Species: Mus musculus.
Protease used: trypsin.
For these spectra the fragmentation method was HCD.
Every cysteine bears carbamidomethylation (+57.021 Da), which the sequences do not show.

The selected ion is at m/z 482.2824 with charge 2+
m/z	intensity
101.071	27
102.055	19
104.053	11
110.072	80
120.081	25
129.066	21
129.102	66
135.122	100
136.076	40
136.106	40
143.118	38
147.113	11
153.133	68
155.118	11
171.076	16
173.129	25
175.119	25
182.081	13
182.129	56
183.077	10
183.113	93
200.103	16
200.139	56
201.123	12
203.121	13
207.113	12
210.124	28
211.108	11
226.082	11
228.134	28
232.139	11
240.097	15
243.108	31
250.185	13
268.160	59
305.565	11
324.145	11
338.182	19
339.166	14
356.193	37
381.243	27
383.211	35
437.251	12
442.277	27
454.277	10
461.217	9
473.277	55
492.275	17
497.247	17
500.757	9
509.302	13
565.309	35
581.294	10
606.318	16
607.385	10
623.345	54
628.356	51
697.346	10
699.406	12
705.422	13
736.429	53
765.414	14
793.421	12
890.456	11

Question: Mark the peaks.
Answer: 153.133 -> y1 +K[Label:13C(6)]; 268.160 -> y2 +D; 381.243 -> y3 +I; 509.302 -> y4 +Q; 623.345 -> y5 +N; 736.429 -> y6 +L; 228.134 -> b2 +QV; 135.122 -> y1-H2O; 136.106 -> y1-NH3; 492.275 -> y4-NH3; 606.318 -> y5-NH3; 210.124 -> b2-H2O; 211.108 -> b2-NH3; 437.251 -> b4-H2O; 565.309 -> b5-H2O; 793.421 -> b7-H2O; 101.071 -> a1; 200.139 -> a2; 473.277 -> precursor-H2O^2+; 356.193 -> int. LNQ

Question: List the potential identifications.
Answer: QVLNQIDK[Label:13C(6)], probability 0.99